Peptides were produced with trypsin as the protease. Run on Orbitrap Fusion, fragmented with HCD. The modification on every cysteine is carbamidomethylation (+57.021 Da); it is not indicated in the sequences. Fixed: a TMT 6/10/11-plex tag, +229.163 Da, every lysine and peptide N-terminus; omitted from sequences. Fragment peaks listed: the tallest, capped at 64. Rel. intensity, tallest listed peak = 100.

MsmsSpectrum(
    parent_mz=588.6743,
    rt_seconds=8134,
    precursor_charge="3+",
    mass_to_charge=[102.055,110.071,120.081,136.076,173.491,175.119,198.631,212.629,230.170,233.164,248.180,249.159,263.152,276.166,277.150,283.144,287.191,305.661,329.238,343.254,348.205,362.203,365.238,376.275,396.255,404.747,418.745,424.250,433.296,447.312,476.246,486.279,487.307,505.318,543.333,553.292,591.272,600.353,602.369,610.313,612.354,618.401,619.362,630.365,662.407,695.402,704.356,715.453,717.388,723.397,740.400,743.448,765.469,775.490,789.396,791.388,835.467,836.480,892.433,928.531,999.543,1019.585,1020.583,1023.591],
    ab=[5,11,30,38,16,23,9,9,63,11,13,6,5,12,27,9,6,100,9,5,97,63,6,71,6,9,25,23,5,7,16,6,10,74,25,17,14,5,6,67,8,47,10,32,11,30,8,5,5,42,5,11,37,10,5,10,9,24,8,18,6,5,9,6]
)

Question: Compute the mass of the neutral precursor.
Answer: By the relation M = (m/z − 1.00728) × 3, M is 1763.001 Da.

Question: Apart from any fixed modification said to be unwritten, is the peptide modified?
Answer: No modification to report.

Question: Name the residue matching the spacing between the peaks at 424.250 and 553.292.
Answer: Taking the difference yields 129.042, in agreement with glutamate (E), residue mass 129.043.

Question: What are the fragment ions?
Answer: y1 +K (376.28), y2 +E (505.32), y3 +I (618.40), y4 +F (765.47), y5 +Y (928.53), b1 +G (287.19), b2 +H (424.25), b2^2+ (212.63), b3 +E (553.29), b3^2+ (277.15), b4 +G (610.31), b4^2+ (305.66), b5 +I (723.40), b5^2+ (362.20), b6 +L (836.48), b6^2+ (418.75), b7 +Y (999.54), y2-H2O (487.31), a2 (396.26), a5 (695.40), immonium E (102.06), immonium H (110.07), immonium F (120.08), immonium Y (136.08), intact tag (230.17)

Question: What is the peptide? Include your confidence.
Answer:
- GHEGILYFIEK (0.99)
Another precursor seems to contribute: VVDSLQTSLDAETR, charge 3, m/z 588.32; its peaks: y1 (175.12), y2 (276.17), y4 (476.25), b3 (543.33), y5 (591.27), b4 (630.37), y6 (704.36), b5 (743.45), y7 (791.39), y8 (892.43)